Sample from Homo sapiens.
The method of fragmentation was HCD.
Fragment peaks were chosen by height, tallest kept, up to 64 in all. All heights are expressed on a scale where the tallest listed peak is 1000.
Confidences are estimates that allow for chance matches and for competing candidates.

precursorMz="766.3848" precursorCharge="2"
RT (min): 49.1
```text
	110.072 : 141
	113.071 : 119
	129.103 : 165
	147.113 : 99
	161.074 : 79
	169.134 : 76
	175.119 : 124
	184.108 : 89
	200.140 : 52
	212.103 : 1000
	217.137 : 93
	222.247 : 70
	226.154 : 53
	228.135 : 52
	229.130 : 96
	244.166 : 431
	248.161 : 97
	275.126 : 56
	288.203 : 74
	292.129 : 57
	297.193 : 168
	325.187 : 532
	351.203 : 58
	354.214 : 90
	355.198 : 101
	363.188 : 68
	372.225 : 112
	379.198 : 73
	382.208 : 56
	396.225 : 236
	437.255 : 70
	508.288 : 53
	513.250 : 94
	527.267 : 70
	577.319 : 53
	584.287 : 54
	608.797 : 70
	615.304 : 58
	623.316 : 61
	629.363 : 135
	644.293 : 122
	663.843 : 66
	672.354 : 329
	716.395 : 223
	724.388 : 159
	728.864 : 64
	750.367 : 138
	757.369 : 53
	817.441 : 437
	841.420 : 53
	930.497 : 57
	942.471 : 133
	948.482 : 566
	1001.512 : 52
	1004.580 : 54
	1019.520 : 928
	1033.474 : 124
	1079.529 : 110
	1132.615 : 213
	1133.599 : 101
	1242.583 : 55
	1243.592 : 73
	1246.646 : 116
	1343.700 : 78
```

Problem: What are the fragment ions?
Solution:
y1	147.113
y2	244.166
y3	372.225
y6	629.363
y7	716.395
y8	817.441
y9	948.482
y10	1019.520
y12	1246.646
y13	1343.700
y13 2+	672.354
b5	513.250
b6	584.287
y1-H2O	129.103
y2-H2O	226.154
y3-H2O	354.214
y3-NH3	355.198
y10-H2O	1001.512
y13-NH3 2+	663.843
y14-H2O 2+	728.864
a2	161.074
int. PN-CO	184.108
int. NI-CO	200.140
int. PN	212.103
int. NI	228.135
int. PNI	325.187
int. PNIA	396.225
int. PNIAM	527.267

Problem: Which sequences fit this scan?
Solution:
1. GMPNIAMTSGTVQPK - almost certain, 99%

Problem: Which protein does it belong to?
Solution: Clathrin interactor 1 (CLINT1, Q14677), residues 599 to 613.

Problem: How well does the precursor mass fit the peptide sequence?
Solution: Referenced to the computed m/z of 766.3840, the error is +1.1 ppm.